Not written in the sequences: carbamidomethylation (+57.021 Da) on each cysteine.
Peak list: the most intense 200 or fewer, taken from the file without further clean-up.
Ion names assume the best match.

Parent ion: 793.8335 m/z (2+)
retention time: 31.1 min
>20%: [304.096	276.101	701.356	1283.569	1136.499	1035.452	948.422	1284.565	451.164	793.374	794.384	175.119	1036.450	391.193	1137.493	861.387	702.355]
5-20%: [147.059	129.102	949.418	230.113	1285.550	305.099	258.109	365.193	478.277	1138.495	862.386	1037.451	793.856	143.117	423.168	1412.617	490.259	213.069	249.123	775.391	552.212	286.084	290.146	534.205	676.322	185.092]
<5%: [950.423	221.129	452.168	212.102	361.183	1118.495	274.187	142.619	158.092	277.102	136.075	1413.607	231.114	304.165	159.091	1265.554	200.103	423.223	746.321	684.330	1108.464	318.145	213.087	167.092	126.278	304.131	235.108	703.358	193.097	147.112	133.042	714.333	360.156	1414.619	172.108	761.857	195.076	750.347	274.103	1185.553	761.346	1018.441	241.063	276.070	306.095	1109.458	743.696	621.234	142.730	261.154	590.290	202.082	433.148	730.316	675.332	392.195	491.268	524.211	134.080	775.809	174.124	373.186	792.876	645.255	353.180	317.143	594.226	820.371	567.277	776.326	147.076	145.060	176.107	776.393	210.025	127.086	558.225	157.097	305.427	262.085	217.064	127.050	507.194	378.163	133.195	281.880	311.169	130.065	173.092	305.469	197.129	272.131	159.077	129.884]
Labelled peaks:
304.096 → b2
276.101 → a2
701.356 → y6
1283.569 → y11
1136.499 → y10
1035.452 → y9
948.422 → y8
1284.565 → y11 M+1
451.164 → b3
175.119 → y1
1036.450 → y9 M+1
391.193 → y3
1137.493 → y10 M+1
861.387 → y7
702.355 → y6 M+1
147.059 → a1
949.418 → y8 M+1
305.099 → b2 M+1
1138.495 → y10 M+2
862.386 → y7 M+1
1037.451 → y9 M+2
423.168 → a3
1412.617 → y12
490.259 → y4
249.123 → int(FT)
552.212 → b4
286.084 → b2-H2O
534.205 → b4-H2O
950.423 → y8 M+2
221.129 → int(FT-CO)
452.168 → b3 M+1
212.102 → int(PN)
1118.495 → y10-H2O
158.092 → y1-NH3
277.102 → a2 M+1
231.114 → int(FT-H2O)
1265.554 → y11-H2O
684.330 → y6-NH3
703.358 → y6 M+2
133.042 → imm C(cam)
360.156 → int(EFT-H2O)
621.234 → b5-H2O
392.195 → y3 M+1
373.186 → y3-H2O
378.163 → int(EFT)
311.169 → int(PNV)
Assignment: [Carbamyl]-MEFTSSCPNVSER - fair

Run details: The sample analysed here came from Homo sapiens. The sample: material: lens fiber cells; extract: urea-insoluble fraction; lens region: outer nucleus. The digesting enzyme was trypsin. The mass spectrometer used was Q Exactive, with HCD as the fragmentation method.